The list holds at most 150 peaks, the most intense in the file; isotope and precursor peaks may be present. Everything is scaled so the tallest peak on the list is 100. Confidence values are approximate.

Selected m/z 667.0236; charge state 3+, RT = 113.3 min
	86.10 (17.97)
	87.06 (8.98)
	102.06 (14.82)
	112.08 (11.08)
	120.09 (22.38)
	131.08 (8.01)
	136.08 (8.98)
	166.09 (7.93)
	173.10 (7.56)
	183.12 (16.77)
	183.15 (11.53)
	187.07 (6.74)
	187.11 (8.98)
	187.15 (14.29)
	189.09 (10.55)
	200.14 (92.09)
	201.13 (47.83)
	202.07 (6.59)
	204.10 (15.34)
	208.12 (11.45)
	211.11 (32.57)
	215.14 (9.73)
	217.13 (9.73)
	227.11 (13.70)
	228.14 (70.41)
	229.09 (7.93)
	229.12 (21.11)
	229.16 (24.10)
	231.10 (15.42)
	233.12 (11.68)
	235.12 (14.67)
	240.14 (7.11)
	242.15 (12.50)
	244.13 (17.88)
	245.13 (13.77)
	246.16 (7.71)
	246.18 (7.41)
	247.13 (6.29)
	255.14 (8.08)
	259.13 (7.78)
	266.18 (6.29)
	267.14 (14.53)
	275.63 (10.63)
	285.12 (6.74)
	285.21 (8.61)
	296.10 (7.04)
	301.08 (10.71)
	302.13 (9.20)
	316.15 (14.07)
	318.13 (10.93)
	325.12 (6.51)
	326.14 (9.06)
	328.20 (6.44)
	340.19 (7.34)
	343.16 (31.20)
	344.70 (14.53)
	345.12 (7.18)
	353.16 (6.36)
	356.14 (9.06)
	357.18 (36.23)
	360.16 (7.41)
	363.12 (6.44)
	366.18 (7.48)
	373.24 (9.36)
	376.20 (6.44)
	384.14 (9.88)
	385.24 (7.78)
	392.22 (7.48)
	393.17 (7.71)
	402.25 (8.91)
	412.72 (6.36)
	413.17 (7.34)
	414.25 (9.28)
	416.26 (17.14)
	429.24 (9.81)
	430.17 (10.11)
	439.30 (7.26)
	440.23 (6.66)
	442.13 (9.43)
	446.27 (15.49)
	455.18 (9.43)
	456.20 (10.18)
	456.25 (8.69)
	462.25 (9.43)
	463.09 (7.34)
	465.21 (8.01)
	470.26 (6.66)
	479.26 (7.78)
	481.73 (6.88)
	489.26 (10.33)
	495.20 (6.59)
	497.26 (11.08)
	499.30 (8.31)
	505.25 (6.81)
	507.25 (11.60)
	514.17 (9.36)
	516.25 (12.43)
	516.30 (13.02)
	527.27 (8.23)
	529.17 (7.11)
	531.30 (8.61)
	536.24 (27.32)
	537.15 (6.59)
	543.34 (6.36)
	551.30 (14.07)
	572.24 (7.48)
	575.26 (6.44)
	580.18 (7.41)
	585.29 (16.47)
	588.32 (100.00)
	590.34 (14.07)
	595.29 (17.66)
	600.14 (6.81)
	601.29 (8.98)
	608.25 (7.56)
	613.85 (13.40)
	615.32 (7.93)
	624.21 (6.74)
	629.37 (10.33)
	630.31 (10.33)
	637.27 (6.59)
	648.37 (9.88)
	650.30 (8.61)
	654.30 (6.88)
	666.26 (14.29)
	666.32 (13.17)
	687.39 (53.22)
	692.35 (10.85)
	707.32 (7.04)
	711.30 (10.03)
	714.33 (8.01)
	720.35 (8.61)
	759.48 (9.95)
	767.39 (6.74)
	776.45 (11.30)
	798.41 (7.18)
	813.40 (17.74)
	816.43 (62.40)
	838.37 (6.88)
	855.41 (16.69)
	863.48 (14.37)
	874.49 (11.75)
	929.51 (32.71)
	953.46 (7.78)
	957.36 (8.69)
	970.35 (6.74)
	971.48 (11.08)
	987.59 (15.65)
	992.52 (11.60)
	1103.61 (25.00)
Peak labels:
246.16	y2
416.26	y4
531.30	y5
588.32	y6
687.39	y7
816.43	y8
929.51	y9
357.18	b3
456.25	b4
585.29	b5
714.33	b6
813.40	b7
971.48	b9
798.41	y8-18
211.11	b2-18
953.46	b9-18
201.13	a2
242.15	internal GIA
343.16	internal GDGI
470.26	internal LQVE
102.06	imm. E
Top candidate: DLQVEEVGTVLEVGDGIAR
Assignment confidence: 0.99
Calculated mass: 1998.0269 Da; Cleavages seen: 13 of 18; Observed mass: 1998.049 Da; Residues whose order the peaks leave open: D1-Q3, G8-T9, G16-I17, A18-R19

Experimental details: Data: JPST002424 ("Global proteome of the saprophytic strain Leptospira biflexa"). Conditions of this sample: organism: Leptospira biflexa; strain: serovar Patoc strain Patoc 1 (Paris); fraction: gel section 11. The protease here was trypsin. The mass spectrometer used for acquisition was Q Exactive.